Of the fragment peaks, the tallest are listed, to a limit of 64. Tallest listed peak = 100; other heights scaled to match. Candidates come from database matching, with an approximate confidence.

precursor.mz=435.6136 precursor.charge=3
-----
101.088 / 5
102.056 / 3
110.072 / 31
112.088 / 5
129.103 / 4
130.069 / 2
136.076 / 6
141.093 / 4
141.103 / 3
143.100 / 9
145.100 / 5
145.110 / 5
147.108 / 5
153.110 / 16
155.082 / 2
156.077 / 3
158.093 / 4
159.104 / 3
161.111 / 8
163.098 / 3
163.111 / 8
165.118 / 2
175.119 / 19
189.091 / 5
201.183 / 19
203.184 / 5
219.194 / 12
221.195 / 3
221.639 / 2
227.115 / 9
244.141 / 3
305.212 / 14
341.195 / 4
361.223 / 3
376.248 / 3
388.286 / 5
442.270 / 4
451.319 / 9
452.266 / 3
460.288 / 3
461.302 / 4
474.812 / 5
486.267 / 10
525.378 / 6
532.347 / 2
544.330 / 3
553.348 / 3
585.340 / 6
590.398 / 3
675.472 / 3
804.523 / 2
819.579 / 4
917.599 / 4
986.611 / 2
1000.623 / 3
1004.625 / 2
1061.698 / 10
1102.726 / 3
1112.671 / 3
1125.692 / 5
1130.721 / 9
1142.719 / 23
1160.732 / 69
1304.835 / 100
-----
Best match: SRIEVLK[+304.2054]R [0.99]
Share of listed intensity explained: 38%; Cleavages seen: 5 of 7; Source protein: Fibrinogen alpha chain (FGA, P02671); Observed mass: 1303.819 Da; Order not fixed by the main ion series: S1-R2, L6-K7
Assignments:
-----
101.088 / 5 <unassigned>
102.056 / 3 <imm(E)>
110.072 / 31 <unassigned>
112.088 / 5 <imm(R-NH3)>
129.103 / 4 <unassigned>
130.069 / 2 <unassigned>
136.076 / 6 <unassigned>
141.093 / 4 <unassigned>
141.103 / 3 <unassigned>
143.100 / 9 <unassigned>
145.100 / 5 <unassigned>
145.110 / 5 <unassigned>
147.108 / 5 <unassigned>
153.110 / 16 <unassigned>
155.082 / 2 <unassigned>
156.077 / 3 <unassigned>
158.093 / 4 <y1-NH3>
159.104 / 3 <unassigned>
161.111 / 8 <unassigned>
163.098 / 3 <unassigned>
163.111 / 8 <unassigned>
165.118 / 2 <unassigned>
175.119 / 19 <y1>
189.091 / 5 <unassigned>
201.183 / 19 <unassigned>
203.184 / 5 <unassigned>
219.194 / 12 <unassigned>
221.195 / 3 <unassigned>
221.639 / 2 <unassigned>
227.115 / 9 <b2-NH3>
244.141 / 3 <b2>
305.212 / 14 <cleaved tag>
341.195 / 4 <unassigned>
361.223 / 3 <unassigned>
376.248 / 3 <unassigned>
388.286 / 5 <unassigned>
442.270 / 4 <unassigned>
451.319 / 9 <unassigned>
452.266 / 3 <unassigned>
460.288 / 3 <unassigned>
461.302 / 4 <unassigned>
474.812 / 5 <y5++>
486.267 / 10 <b4>
525.378 / 6 <unassigned>
532.347 / 2 <unassigned>
544.330 / 3 <unassigned>
553.348 / 3 <unassigned>
585.340 / 6 <b5>
590.398 / 3 <y2-NH3>
675.472 / 3 <unassigned>
804.523 / 2 <unassigned>
819.579 / 4 <y4>
917.599 / 4 <unassigned>
986.611 / 2 <unassigned>
1000.623 / 3 <unassigned>
1004.625 / 2 <unassigned>
1061.698 / 10 <y6>
1102.726 / 3 <a7>
1112.671 / 3 <unassigned>
1125.692 / 5 <unassigned>
1130.721 / 9 <b7>
1142.719 / 23 <unassigned>
1160.732 / 69 <unassigned>
1304.835 / 100 <p>
-----

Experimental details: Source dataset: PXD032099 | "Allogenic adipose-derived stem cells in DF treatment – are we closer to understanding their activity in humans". Organism: Homo sapiens. Experimental condition: material: wound scraping; clinical group: neuropathic diabetic foot ulcer. Protease: trypsin. Instrument for these spectra: Q Exactive. Fragments with a clear isotope pattern were recalculated as singly charged ions.